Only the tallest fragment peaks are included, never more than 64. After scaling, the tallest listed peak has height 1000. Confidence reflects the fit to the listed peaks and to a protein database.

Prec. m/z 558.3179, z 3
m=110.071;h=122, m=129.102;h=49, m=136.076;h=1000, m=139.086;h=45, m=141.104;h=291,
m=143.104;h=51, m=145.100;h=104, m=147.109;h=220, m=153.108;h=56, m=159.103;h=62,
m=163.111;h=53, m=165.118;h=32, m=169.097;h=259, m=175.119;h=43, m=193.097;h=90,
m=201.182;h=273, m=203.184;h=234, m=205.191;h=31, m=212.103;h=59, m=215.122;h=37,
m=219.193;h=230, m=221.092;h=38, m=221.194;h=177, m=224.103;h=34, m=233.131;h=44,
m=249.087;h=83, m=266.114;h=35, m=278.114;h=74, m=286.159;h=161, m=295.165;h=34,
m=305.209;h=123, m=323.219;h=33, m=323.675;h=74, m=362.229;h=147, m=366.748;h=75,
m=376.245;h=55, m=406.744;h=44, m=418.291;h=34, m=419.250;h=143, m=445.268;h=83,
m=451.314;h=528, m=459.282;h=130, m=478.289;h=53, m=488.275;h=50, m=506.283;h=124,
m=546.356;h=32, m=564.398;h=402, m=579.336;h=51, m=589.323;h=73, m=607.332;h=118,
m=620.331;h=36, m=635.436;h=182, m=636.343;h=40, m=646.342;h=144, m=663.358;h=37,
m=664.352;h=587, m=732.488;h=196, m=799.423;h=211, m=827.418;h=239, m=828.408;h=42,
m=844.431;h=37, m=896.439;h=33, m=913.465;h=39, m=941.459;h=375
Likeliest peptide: (+304.21)-GGSTGYNPALK(+304.21), secure, 99%
Calculated mass: 1671.9405 Da
Explained intensity: 63%
Backbone bonds with an ion: 10 of 10
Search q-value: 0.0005
Measured neutral mass: 1671.932 Da
Labelled peaks: y1 +K(+304.21) 451.314 | y2 +L 564.398 | y3 +A 635.436 | y4 +P 732.488 | y4^2 366.748 | b1 +(+304.21)-G 362.229 | b2 +G 419.250 | b3 +S 506.283 | b4 +T 607.332 | b5 +G 664.352 | b6 +Y 827.418 | b7 +N 941.459 | b3-18 488.275 | b4-18 589.323 | b5-18 646.342 | a3 478.289 | a4 579.336 | a6 799.423 | a7 913.465 | internal PA 169.097 | internal GY-28 193.097 | internal NP 212.103 | internal GY 221.092 | internal YN 278.114 | immonium Y 136.076 | whole tag 305.209

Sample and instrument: Origin (species): Capra hircus. Conditions of this sample: strain: Anhui white goat; material: ovary; itraq mix: prepubertal and pubertal ovaries. Proteolysis was carried out with trypsin. The instrument used was Q Exactive HF.